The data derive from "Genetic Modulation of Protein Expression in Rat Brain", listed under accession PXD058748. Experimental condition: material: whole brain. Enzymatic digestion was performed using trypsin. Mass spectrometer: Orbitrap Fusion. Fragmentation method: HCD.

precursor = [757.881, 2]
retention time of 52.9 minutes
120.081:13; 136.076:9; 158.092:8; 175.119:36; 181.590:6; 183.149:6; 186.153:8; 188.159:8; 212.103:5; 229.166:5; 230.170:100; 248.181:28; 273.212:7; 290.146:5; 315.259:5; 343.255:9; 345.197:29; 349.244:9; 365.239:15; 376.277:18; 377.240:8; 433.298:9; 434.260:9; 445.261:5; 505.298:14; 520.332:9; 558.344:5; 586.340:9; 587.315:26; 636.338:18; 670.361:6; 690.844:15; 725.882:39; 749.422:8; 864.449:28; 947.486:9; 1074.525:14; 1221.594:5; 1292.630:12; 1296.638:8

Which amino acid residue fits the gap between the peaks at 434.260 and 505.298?
The difference is 71.038, which corresponds to alanine (A), residue mass 71.037.

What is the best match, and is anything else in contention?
{"(tmt)-FGAMLDM(ox)LTDR": "very high"}

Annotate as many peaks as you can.
imm. F at 120.081, y1-17 at 158.092, y1 at 175.119, tag ion at 230.170, y2 at 290.146, a1 at 349.244, b1 at 377.240, b2 at 434.260, b3 at 505.298, y5-64 at 587.315, b4 at 636.338, p-64^2+ at 725.882, b5 at 749.422, b6 at 864.449, b7-64 at 947.486, y10-64 at 1074.525

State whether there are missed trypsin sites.
None were missed.